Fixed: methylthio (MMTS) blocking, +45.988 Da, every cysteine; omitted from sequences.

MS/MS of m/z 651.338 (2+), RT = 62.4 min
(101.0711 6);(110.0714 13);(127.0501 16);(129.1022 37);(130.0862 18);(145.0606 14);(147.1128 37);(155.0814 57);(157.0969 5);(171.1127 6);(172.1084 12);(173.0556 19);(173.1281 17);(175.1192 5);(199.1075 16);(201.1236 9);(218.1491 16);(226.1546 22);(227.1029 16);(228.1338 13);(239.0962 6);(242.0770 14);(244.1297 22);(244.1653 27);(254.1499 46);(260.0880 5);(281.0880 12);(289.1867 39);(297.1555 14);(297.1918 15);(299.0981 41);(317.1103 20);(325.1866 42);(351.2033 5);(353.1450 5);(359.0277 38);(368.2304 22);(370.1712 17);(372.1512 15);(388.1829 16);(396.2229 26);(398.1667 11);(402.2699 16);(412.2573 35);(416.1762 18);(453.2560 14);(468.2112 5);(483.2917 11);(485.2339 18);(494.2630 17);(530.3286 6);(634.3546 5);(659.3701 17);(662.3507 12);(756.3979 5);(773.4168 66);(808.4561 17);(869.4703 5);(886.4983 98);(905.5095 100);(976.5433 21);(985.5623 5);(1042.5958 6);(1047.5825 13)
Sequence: GDSGVLNEQIAAK
Reliability: firm
Competing matches: none found
Mods: none
Elemental formula: C54H92N16O21
Calculated monoisotopic mass: 1300.6623 Da
Share of listed intensity explained: 45%
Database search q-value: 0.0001
Protein: Zinc finger and BTB domain-containing protein 24 (ZBTB24, O43167)
Taxon: Homo sapiens
Observed mass: 1300.661 Da
Fragment assignments:
(101.0711 6) imm(Q);(110.0714 13) none;(127.0501 16) none;(129.1022 37) y1-H2O;(130.0862 18) y1-NH3;(145.0606 14) a2;(147.1128 37) y1;(155.0814 57) none;(157.0969 5) none;(171.1127 6) none;(172.1084 12) none;(173.0556 19) b2;(173.1281 17) none;(175.1192 5) none;(199.1075 16) none;(201.1236 9) y2-NH3;(218.1491 16) y2;(226.1546 22) none;(227.1029 16) none;(228.1338 13) none;(239.0962 6) none;(242.0770 14) b3-H2O;(244.1297 22) internal-SGV;(244.1653 27) none;(254.1499 46) none;(260.0880 5) b3;(281.0880 12) none;(289.1867 39) y3;(297.1555 14) none;(297.1918 15) none;(299.0981 41) b4-H2O;(317.1103 20) b4;(325.1866 42) none;(351.2033 5) none;(353.1450 5) none;(359.0277 38) none;(368.2304 22) none;(370.1712 17) none;(372.1512 15) internal-NEQ;(388.1829 16) a5;(396.2229 26) none;(398.1667 11) b5-H2O;(402.2699 16) y4;(412.2573 35) none;(416.1762 18) b5;(453.2560 14) none;(468.2112 5) none;(483.2917 11) none;(485.2339 18) internal-LNEQ;(494.2630 17) none;(530.3286 6) y5;(634.3546 5) none;(659.3701 17) y6;(662.3507 12) none;(756.3979 5) y7-NH3;(773.4168 66) y7;(808.4561 17) none;(869.4703 5) y8-NH3;(886.4983 98) y8;(905.5095 100) none;(976.5433 21) none;(985.5623 5) y9;(1042.5958 6) y10;(1047.5825 13) none

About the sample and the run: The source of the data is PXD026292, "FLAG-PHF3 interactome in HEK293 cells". In terms of species, the sample is from Homo sapiens. The sample: strain: HEK293T; material: cells (anti-FLAG immunoprecipitate); time: 48 h after transfection; extract: glycine eluate, trypsin digest. Cleavage enzyme: trypsin. Data were collected with HCD fragmentation on Q Exactive.